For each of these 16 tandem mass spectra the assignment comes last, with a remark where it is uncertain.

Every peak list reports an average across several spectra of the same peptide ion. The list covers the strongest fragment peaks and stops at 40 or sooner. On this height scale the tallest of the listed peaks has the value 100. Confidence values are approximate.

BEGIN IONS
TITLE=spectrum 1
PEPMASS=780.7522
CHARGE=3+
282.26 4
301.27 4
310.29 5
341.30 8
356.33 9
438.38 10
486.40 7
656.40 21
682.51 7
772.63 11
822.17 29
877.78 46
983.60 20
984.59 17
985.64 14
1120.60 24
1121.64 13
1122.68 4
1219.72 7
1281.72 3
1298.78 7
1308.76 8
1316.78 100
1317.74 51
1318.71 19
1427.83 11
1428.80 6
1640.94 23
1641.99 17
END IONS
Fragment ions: 656.40 is y4; 682.51 is b7-H2O; 772.63 is y12++; 877.78 is y14++; 983.60 is y7; 1120.60 is y8; 1219.72 is y9; 1298.78 is y10-H2O; 1316.78 is y10; 1317.74 is y10 isotope; 1427.83 is y11-NH3; 1428.80 is y11-NH3 isotope; 1640.94 is y13; 1641.99 is y13 isotope
Interpretation: SVTGLELPVQPVHTLIC(+57.02)YWK - very likely, 90%

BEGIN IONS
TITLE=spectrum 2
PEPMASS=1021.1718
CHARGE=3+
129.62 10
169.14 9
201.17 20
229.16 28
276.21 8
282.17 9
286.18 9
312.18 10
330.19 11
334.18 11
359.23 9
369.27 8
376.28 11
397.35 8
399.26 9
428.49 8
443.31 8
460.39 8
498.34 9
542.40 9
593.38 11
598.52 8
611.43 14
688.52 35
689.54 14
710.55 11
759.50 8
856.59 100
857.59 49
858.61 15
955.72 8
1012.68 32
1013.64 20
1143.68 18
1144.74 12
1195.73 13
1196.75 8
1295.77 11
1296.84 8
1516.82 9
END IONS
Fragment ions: 201.17 is a2; 229.16 is b2; 359.23 is y3 or b3-NH3; 376.28 is b3; 443.31 is y4-NH3; 460.39 is y4; 688.52 is y6; 689.54 is y6 isotope; 759.50 is y7; 856.59 is y8; 857.59 is y8 isotope; 955.72 is y9; 1012.68 is y10; 1013.64 is y10 isotope; 1143.68 is y11; 1144.74 is y11 isotope
Interpretation: VEFADSTVSSGHSPLEFQMGVPAPMTLVK - very likely, 90%

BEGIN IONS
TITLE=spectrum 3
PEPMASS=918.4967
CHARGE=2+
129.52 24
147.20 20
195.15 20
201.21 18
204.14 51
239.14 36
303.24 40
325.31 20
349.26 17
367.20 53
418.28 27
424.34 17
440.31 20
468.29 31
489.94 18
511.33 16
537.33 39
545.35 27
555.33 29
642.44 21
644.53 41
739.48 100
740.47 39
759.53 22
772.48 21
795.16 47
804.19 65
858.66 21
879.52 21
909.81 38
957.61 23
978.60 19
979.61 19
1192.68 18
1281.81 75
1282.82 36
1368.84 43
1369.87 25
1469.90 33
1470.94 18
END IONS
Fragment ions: 147.20 is y1; 204.14 is y2; 303.24 is y3; 349.26 is b3-H2O; 367.20 is b3; 418.28 is y4; 440.31 is a4; 468.29 is b4; 489.94 is b9++; 537.33 is b5-H2O; 555.33 is b5; 644.53 is y6; 759.53 is y7; 795.16 is y15-H2O++; 804.19 is y15++; 858.66 is y8; 879.52 is b8; 909.81 is precursor-H2O++; 957.61 is y9; 978.60 is b9; 1192.68 is b11; 1281.81 is y12; 1282.82 is y12 isotope; 1368.84 is y13; 1369.87 is y13 isotope; 1469.90 is y14; 1470.94 is y14 isotope
Interpretation: TQHTSPQVVVDLLDVGK - near certain, 99%

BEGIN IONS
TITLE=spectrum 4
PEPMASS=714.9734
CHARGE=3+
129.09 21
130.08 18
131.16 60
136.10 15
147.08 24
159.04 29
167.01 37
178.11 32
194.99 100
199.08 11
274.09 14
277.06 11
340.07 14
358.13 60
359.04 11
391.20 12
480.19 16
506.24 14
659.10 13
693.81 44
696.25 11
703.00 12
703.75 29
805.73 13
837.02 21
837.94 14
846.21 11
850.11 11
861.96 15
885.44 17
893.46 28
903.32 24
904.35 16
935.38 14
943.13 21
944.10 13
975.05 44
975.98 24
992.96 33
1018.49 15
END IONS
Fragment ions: 129.09 is y1-H2O; 131.16 is a2; 147.08 is y1; 159.04 is b2; 274.09 is b3; 506.24 is y4; 846.21 is y7; 903.32 is y8; 904.35 is y8 isotope; 935.38 is y18++; 992.96 is y19++; 1018.49 is y9
Interpretation: SADTAEAAHAAEN(+0.98)GPQDTEEK - very likely, 90%

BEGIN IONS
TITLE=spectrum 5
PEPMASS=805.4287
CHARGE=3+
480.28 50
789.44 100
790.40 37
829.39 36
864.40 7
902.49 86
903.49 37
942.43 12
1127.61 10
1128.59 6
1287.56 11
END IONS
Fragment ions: 480.28 is b4; 789.44 is b7; 790.40 is b7 isotope; 829.39 is y8; 902.49 is b8; 903.49 is b8 isotope; 942.43 is y9; 1127.61 is b10; 1128.59 is b10 isotope; 1287.56 is y12
Interpretation: RPLLPPDLPQTDEIADVIGAFH - very likely, 90%
Protein match: Phosphoenolpyruvate carboxylase 1 (PEP1, P04711) | Organism: Zea mays

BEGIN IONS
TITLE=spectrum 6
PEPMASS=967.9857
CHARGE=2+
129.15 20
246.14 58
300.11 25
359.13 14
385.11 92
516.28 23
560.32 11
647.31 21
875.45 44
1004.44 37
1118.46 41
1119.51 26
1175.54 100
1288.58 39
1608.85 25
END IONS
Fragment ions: 246.14 is y2; 300.11 is a3; 385.11 is b4; 647.31 is b6; 875.45 is y8; 1004.44 is y9; 1118.46 is y10; 1119.51 is y10 isotope; 1175.54 is y11; 1288.58 is y12
Interpretation: (+42.01)-SVVGFDLGNESC(+57.02)IVAVAR - very likely, 90%

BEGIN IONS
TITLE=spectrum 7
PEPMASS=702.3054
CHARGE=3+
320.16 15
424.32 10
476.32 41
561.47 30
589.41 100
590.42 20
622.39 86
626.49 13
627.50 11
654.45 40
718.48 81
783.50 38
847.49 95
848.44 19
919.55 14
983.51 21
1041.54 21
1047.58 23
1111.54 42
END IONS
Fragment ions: 424.32 is b7++; 476.32 is b4; 589.41 is b5; 590.42 is b5 isotope; 622.39 is y5; 626.49 is b11-H2O++; 718.48 is b6; 847.49 is b7; 848.44 is b7 isotope; 983.51 is y8; 1047.58 is b9-H2O; 1111.54 is y10
Interpretation: RM(+15.99)TAIEEM(+15.99)AGM(+15.99)DVLC(+57.02)SDK - very likely, 90%

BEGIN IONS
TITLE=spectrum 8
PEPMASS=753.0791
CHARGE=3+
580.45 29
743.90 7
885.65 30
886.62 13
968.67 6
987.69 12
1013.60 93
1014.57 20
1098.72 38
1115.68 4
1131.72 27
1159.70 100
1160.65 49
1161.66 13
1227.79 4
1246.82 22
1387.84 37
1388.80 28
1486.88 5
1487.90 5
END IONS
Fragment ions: 580.45 is b11++; 743.90 is b14++; 885.65 is a9; 968.67 is y9-NH3; 1013.60 is y19-H2O++; 1098.72 is y10; 1131.72 is a11; 1159.70 is b11; 1160.65 is b11 isotope; 1227.79 is y11-H2O; 1387.84 is b13; 1388.80 is b13 isotope; 1486.88 is b14; 1487.90 is b14 isotope
Interpretation: RGGPPGDLYVFIDVLSDPVLK - toss-up, 60%

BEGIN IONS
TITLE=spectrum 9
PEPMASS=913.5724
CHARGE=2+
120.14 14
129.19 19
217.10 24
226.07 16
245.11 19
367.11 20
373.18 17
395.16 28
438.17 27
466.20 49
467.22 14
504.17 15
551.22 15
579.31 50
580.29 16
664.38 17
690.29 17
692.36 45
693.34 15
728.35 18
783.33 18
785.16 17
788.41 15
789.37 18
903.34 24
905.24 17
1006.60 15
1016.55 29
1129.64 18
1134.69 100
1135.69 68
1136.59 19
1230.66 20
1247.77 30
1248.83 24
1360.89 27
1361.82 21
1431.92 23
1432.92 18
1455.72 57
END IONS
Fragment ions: 367.11 is a4; 395.16 is b4; 438.17 is a5; 466.20 is b5; 467.22 is b5 isotope; 551.22 is a6; 579.31 is b6; 580.29 is b6 isotope; 664.38 is a7; 692.36 is b7; 693.34 is b7 isotope; 785.16 is y14++; 789.37 is b8; 1129.64 is b11; 1134.69 is y10; 1135.69 is y10 isotope; 1230.66 is y11-NH3; 1247.77 is y11; 1248.83 is y11 isotope; 1360.89 is y12; 1361.82 is y12 isotope; 1431.92 is y13; 1432.92 is y13 isotope
Interpretation: SGLHALLPALRPLLINK - near certain, 99%

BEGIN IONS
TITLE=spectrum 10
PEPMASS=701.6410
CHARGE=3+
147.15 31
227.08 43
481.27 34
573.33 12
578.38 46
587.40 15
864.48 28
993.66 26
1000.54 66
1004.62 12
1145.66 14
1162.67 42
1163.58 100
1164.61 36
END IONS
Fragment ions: 147.15 is y1; 573.33 is y11-H2O++; 578.38 is y6; 587.40 is b5-H2O; 1000.54 is y10; 1145.66 is y11-H2O; 1163.58 is y11; 1164.61 is y11 isotope
Interpretation: TC(+57.02)VDEVHVYHLGDDDGSGK - toss-up, 60%

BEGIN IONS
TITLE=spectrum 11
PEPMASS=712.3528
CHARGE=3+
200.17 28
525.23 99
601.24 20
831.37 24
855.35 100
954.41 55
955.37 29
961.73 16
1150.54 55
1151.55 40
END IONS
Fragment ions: 525.23 is y5; 601.24 is b5; 855.35 is y9; 954.41 is y10; 955.37 is y10 isotope; 961.73 is y19++; 1150.54 is y12; 1151.55 is y12 isotope
Interpretation: VIC(+57.02)VEPAESPVVSGGEPGSHK - very likely, 90%

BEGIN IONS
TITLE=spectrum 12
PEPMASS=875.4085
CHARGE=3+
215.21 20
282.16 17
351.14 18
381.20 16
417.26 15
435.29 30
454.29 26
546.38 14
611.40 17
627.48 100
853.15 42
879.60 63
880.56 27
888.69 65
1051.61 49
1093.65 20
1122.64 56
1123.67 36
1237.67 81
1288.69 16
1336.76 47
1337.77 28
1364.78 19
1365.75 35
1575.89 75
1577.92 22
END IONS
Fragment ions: 282.16 is b3-H2O; 417.26 is y3; 627.48 is y5; 853.15 is y16++; 879.60 is y7; 880.56 is y7 isotope; 888.69 is y17++; 1051.61 is y9; 1122.64 is y10; 1123.67 is y10 isotope; 1237.67 is y11; 1288.69 is b13; 1336.76 is y12; 1337.77 is y12 isotope; 1575.89 is y15
Interpretation: SDPSVDTFAEPAAVDAGDHDLPELR - very likely, 90%

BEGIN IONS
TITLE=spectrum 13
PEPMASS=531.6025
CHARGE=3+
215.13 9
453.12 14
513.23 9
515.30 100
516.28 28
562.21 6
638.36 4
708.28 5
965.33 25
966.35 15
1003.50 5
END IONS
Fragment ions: 215.13 is y2-NH3; 453.12 is b4; 515.30 is y5; 516.28 is y5 isotope; 965.33 is b8; 966.35 is b8 isotope; 1003.50 is y9
Interpretation: (+42.01)-TDGHHFNNILLGGR - very likely, 90%
Protein match: FACT complex subunit SSRP1 (SSRP1, Q9LEF5) | Organism: Zea mays

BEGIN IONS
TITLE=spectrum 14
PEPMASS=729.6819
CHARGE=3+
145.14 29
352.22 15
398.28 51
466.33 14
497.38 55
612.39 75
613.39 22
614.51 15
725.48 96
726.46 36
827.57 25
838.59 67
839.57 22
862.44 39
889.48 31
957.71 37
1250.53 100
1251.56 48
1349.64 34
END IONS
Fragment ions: 145.14 is b2; 398.28 is y3; 466.33 is y12-H2O+++ or y12-NH3+++; 497.38 is y4; 612.39 is y5; 613.39 is y5 isotope; 725.48 is y6; 726.46 is y6 isotope; 838.59 is y7; 839.57 is y7 isotope; 889.48 is b9; 957.71 is y17++; 1250.53 is b12; 1251.56 is b12 isotope; 1349.64 is b13
Interpretation: SGEDGGDRDFVDVLLDVHNK - very likely, 90%

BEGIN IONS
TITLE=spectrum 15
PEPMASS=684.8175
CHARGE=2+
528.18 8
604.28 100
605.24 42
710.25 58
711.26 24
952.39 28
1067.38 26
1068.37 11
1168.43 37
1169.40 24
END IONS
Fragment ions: 528.18 is b5-H2O; 710.25 is y6; 711.26 is y6 isotope; 952.39 is y8; 1067.38 is y9; 1068.37 is y9 isotope; 1168.43 is y10; 1169.40 is y10 isotope
Interpretation: SITDEISGDFER - very likely, 90%

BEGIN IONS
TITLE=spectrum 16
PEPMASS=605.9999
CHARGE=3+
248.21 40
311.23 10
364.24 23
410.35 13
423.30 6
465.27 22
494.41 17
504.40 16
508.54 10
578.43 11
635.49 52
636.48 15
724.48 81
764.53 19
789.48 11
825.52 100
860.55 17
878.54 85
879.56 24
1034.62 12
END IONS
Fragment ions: 248.21 is y2; 494.41 is a5; 504.40 is b5-H2O; 635.49 is b6; 636.48 is b6 isotope; 724.48 is y6; 764.53 is b7; 789.48 is y15++; 825.52 is y7; 860.55 is b9-H2O; 878.54 is b9; 879.56 is b9 isotope; 1034.62 is y10-H2O
Interpretation: THGLLIEGGLTYEAITK - very likely, 90%

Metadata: In terms of species, the sample is from Zea mays. Method used for fragmentation: HCD. Fragment masses are of low resolution, good to about 0.5 m/z.